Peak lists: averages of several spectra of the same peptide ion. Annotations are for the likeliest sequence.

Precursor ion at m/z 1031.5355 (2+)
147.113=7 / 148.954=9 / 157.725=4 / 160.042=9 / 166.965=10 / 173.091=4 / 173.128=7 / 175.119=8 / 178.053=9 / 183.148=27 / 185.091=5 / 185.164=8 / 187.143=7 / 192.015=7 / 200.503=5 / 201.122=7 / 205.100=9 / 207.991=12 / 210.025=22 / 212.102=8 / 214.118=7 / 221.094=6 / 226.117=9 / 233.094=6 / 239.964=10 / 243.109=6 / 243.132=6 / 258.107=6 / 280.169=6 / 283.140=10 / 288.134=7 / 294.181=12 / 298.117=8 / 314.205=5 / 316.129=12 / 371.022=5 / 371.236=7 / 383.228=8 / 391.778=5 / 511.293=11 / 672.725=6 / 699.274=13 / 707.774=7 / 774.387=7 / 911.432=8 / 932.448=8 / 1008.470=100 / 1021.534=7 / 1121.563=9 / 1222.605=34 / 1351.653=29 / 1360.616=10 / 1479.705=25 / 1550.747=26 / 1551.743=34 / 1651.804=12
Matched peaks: 175.12 (y1) | 699.27 (y5) | 911.43 (y7) | 1008.47 (y8) | 1121.56 (y9) | 1222.61 (y10) | 1351.65 (y11) | 1479.71 (y12) | 1550.75 (y13) | 1651.80 (y14) | 201.12 (b2) | 280.17 (b3-H2O) | 173.13 (a2) | 173.09 (internal-TA) | 258.11 (internal-QE) | 383.23 (internal-PLTA) | 1551.74 (y13 isotope)
Potential peptides:
1. VTPLTAQETLPLVQC[+57.0215]F[+31.9898]GR (near certain, 99%)
Modified residues: carbamidomethylation on C15 and dioxidation on F16
Elemental formula: C90H148N24O29S
Monoisotopic mass: 2061.0565 Da
Cleavages seen: 11 of 17
Source protein: Molybdopterin molybdenumtransferase (moeA, P12281)
Residues: 21-38
Protein's organism: Escherichia coli

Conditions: Derived from Escherichia coli. Precursor fragmentation: HCD.